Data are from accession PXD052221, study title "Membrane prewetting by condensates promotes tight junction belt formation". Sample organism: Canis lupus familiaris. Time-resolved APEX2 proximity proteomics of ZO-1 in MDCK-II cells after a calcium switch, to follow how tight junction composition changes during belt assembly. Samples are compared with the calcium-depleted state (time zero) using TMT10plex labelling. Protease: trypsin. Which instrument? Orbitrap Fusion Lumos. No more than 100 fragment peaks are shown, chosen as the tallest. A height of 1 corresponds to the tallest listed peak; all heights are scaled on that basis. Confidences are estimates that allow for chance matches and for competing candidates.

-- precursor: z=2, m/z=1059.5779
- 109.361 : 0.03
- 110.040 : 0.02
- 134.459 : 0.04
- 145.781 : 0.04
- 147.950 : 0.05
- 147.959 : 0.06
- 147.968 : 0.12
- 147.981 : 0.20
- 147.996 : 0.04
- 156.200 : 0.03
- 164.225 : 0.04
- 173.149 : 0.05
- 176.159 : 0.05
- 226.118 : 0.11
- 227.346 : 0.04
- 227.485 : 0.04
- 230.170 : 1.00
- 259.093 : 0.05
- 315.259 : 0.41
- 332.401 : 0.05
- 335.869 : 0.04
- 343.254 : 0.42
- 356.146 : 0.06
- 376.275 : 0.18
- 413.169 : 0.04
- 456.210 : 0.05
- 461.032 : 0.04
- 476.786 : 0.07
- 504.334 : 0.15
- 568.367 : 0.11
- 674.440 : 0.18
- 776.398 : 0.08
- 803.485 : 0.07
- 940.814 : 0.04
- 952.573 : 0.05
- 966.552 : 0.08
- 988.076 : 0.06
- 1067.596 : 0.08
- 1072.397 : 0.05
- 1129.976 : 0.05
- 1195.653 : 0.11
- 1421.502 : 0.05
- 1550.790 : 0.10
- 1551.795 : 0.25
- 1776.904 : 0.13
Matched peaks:
- 376.28: y1 +K[+229.1629]
- 504.33: y2 +Q
- 674.44: y4 +GI
- 803.49: y5 +E
- 966.55: y6 +Y
- 1067.60: y7 +T
- 1195.65: y9 +GA
- 1550.79: y12 +PEE
- 343.25: b1 +[+229.1629]-I
- 568.37: b3 +PQ
- 315.26: a1
- 356.15: PEE internal
- 413.17: PEEG internal
- 230.17: cleaved tag
First choice: [+229.1629]-IPQPEEGATYEGIQK[+229.1629] (50%) / [+229.1629]-LPQPEEGATYEGIQK[+229.1629] (50%)
Mass alone cannot separate the I and L versions.
Neutral mass: 2117.141 Da